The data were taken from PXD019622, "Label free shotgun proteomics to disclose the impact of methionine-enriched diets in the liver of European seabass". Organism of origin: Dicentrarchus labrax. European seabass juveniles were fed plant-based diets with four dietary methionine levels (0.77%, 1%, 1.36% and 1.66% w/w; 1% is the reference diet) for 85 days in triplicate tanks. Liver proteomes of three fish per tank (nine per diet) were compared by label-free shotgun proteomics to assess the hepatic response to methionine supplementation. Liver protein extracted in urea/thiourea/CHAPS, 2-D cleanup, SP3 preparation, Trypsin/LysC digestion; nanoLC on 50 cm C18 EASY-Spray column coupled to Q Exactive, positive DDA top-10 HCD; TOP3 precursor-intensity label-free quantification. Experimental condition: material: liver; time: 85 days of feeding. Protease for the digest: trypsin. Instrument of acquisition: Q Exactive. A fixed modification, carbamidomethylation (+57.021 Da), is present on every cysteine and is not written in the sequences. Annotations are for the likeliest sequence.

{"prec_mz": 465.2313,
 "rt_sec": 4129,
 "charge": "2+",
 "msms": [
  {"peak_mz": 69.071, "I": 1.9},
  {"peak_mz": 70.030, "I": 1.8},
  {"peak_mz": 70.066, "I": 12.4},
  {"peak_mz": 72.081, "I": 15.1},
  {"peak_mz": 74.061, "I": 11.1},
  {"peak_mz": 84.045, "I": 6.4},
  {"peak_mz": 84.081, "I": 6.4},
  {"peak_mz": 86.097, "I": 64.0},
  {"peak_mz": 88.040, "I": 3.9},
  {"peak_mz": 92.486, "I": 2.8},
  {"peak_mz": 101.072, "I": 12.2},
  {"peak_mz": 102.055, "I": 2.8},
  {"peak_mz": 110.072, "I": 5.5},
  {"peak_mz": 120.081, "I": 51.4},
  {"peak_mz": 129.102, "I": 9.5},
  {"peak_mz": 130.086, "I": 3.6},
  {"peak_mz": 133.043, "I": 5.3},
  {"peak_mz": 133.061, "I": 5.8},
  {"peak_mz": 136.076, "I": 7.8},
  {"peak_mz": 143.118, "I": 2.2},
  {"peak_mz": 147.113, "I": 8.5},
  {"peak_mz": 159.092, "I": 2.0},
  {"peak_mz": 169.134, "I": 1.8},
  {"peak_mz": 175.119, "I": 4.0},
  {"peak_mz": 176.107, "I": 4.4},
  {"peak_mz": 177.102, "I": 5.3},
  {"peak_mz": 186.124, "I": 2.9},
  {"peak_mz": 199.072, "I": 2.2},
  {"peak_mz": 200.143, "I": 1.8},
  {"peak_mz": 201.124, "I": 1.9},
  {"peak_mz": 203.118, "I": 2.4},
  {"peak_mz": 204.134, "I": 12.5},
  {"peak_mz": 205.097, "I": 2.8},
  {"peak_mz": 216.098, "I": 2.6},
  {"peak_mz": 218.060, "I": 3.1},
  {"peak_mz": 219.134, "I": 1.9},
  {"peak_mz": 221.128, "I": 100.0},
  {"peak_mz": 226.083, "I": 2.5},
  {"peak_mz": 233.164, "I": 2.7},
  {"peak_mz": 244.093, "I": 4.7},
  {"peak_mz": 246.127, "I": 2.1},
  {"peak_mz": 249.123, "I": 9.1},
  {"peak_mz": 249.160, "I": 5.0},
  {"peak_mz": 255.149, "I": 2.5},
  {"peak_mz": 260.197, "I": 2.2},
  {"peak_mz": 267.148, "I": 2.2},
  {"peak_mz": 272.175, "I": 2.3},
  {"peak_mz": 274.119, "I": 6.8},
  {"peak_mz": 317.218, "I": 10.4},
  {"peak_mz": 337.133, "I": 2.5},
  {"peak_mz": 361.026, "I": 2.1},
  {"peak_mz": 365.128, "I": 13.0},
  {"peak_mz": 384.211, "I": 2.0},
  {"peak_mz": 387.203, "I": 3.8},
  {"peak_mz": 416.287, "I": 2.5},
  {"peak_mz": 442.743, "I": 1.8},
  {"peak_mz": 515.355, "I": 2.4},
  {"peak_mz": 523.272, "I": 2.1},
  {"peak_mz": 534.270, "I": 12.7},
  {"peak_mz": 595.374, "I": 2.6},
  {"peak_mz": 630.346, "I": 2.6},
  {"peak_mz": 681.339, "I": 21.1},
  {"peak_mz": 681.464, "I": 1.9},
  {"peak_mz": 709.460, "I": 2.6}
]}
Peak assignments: a1 74.061; imm(K-NH3) 84.081; imm(L/I) 86.097; imm(F) 120.081; y1-H2O 129.102; y1-NH3 130.086; imm(C(cam)) 133.043; y1 147.113; FG-CO internal 177.102; y2-H2O 186.124; y2 204.134; FG internal 205.097; GC internal 218.060; a2 221.128; b2 249.123; y3 317.218; FGC internal 365.128; y5 534.270; y6 681.339
Best hit: TFFGCIGK (0.98)
Modifications: only the fixed ones | Molecular formula: C43H64N10O11S | Precursor mass error: +0.4 ppm | Precursor neutral mass: 928.448 Da | Specificity: one end was not made by the enzyme